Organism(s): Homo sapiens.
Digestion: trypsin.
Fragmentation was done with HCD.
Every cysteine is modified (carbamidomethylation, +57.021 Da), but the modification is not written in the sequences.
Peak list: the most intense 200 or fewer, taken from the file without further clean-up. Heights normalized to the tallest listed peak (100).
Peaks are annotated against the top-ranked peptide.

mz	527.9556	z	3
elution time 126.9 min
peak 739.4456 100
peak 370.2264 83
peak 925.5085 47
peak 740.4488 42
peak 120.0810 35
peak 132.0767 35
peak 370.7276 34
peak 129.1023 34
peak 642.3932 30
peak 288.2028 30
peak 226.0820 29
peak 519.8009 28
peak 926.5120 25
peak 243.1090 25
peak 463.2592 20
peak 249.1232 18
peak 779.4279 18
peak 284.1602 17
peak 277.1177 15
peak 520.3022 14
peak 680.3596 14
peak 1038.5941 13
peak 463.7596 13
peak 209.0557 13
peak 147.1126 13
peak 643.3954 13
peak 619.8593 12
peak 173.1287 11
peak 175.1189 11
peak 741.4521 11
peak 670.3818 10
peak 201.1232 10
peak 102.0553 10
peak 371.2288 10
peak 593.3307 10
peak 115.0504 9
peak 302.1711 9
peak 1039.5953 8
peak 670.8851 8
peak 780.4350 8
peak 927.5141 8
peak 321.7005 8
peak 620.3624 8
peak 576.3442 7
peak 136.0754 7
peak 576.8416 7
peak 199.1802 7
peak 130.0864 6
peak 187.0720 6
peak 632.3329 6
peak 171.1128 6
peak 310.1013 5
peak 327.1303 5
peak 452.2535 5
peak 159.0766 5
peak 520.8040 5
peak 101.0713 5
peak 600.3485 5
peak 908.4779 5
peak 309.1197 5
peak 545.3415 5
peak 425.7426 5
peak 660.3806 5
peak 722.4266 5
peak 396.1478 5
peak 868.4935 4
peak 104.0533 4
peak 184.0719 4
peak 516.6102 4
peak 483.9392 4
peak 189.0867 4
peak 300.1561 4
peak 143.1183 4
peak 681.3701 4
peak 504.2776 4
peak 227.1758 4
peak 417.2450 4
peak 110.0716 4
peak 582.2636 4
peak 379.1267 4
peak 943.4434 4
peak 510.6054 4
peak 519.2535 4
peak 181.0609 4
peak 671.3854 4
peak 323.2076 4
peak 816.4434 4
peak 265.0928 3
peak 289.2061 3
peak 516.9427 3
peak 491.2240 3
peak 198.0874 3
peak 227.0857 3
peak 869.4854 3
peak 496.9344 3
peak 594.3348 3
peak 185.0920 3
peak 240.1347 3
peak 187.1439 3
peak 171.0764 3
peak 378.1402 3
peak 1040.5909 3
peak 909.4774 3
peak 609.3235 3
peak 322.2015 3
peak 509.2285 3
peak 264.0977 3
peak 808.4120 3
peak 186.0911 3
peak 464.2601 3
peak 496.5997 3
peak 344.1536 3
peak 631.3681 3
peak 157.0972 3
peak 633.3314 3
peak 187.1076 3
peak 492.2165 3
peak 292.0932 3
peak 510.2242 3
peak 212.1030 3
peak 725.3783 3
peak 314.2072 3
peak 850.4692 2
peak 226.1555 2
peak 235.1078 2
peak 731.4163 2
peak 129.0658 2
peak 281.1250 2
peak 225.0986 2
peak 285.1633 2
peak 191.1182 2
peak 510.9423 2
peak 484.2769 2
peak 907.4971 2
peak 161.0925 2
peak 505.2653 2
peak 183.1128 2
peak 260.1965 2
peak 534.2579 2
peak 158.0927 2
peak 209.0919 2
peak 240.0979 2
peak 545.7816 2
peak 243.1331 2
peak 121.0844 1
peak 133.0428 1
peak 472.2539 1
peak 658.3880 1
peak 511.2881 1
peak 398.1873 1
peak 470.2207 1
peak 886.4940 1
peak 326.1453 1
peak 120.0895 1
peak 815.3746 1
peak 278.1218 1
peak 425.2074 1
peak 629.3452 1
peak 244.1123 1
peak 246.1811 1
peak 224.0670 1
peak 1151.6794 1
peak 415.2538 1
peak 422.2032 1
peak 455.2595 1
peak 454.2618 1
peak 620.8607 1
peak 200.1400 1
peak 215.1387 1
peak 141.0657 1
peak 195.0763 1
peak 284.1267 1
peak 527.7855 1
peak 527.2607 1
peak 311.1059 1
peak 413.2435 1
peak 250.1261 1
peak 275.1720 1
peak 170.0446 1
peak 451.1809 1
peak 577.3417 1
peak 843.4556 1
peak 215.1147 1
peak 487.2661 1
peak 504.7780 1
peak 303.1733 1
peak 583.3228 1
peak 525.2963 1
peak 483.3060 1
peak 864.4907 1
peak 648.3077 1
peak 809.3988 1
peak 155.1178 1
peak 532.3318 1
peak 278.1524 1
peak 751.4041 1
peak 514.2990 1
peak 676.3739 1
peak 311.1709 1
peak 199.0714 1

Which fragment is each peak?
ion	m/z
Imm-Q	101.0713
Imm-E	102.0553
int(LG-CO)	143.1183
y1-NH3	158.0927
int(GE-CO)	159.0766
int(TS-CO)	161.0925
int(TS-H2O)	171.0764
int(LG)	171.1128
int(SL-CO)	173.1287
y1	175.1189
int(SL-H2O)	183.1128
int(GE)	187.0720
int(TS)	189.0867
int(LL-CO)	199.1802
int(SL)	201.1232
a2	215.1147
int(EI-CO)	215.1387
b2-H2O	225.0986
b2-NH3	226.0820
int(PK)	226.1555
b2-NH3 isotope	227.0857
int(LL)	227.1758
b2	243.1090
int(EI)	243.1331
b2 isotope	244.1123
int(GEP)	284.1267
int(TSL-H2O)	284.1602
int(TSL-H2O) isotope	285.1633
y2	288.2028
y2 isotope	289.2061
int(LGE)	300.1561
int(TSL)	302.1711
int(TSL) isotope	303.1733
int(SLL)	314.2072
y5^2+	321.7005
y5^2+ isotope	322.2015
int(PPK)	323.2076
b3-H2O	326.1453
b3-NH3	327.1303
b3	344.1536
y6^2+	370.2264
y6^2+ isotope	370.7276
int(KEI)	371.2288
int(TSLL)	415.2538
y3	417.2450
y7-H2O^2+	425.7426
int(EPPK)	452.2535
y8^2+	463.2592
y8^2+ isotope	463.7596
y8^2+ 2nd isotope	464.2601
y9-NH3^2+	511.2881
y9^2+	519.8009
y9^2+ isotope	520.3022
y9^2+ 2nd isotope	520.8040
y4	545.3415
y10^2+	576.3442
y10^2+ isotope	576.8416
y10^2+ 2nd isotope	577.3417
y11^2+	619.8593
y11^2+ isotope	620.3624
y11^2+ 2nd isotope	620.8607
y5	642.3932
y5 isotope	643.3954
y12^2+	670.3818
y12^2+ isotope	670.8851
y12^2+ 2nd isotope	671.3854
y6-NH3	722.4266
y6	739.4456
y6 isotope	740.4488
y6 2nd isotope	741.4521
y7	868.4935
y8-H2O	907.4971
y8-NH3	908.4779
y8-NH3 isotope	909.4774
y8	925.5085
y8 isotope	926.5120
y8 2nd isotope	927.5141
y9	1038.5941
y9 isotope	1039.5953
y9 2nd isotope	1040.5909
y10	1151.6794

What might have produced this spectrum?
{"NQTSLLGEPPKEIR": "near certain"}

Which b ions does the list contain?
b2 and b3.

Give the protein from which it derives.
Ribonucleoprotein PTB-binding 2 (RAVER2, Q9HCJ3), residues 565 to 578.